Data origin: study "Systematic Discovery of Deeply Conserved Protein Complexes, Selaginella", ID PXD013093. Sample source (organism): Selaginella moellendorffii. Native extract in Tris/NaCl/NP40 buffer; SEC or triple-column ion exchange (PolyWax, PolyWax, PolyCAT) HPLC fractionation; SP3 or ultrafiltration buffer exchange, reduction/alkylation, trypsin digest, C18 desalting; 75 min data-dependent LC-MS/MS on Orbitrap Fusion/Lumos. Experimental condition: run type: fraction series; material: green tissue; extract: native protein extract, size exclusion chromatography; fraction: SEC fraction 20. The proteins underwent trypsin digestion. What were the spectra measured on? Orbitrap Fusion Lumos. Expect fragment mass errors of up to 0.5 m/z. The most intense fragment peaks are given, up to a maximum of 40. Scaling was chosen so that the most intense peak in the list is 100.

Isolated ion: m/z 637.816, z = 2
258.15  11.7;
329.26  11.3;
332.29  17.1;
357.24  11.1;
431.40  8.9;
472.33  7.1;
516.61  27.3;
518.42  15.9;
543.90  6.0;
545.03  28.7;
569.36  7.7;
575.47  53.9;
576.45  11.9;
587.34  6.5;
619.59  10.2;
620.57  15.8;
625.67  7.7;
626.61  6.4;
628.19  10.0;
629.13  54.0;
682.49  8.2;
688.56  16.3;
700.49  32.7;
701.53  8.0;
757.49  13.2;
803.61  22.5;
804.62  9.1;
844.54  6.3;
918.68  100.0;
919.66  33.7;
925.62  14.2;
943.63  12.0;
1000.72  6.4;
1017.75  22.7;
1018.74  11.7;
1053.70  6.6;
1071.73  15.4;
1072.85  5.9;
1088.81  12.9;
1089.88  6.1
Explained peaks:
  332.29 y4
  431.40 y5 +V
  518.42 y6 +S
  575.47 y7 +G
  688.56 y8 +L
  803.61 y9 +D
  918.68 y10 +D
  1017.75 y11 +V
  1088.81 y12 +A
  545.03 y12++
  258.15 b3 +GEA
  357.24 b4 +V
  472.33 b5 +D
  587.34 b6 +D
  700.49 b7 +L
  757.49 b8 +G
  844.54 b9 +S
  943.63 b10 +V
  569.36 b6-H2O
  682.49 b7-H2O
  925.62 b10-H2O
  1053.70 b12-H2O
  329.26 a4
  1071.73 b12 or y12-NH3
  629.13 prec-H2O++
  576.45 y7 13C
  701.53 b7 13C
  804.62 y9 13C
  919.66 y10 13C
  1018.74 y11 13C
  1089.88 y12 13C
Interpretation: GEAVDDLGSVGAGK
Match confidence: 99%
PTMs: none | Matched intensity: 86% | Bonds covered: 9 of 13 | Observed mass: 1273.617 Da | Specificity: one end was not made by the enzyme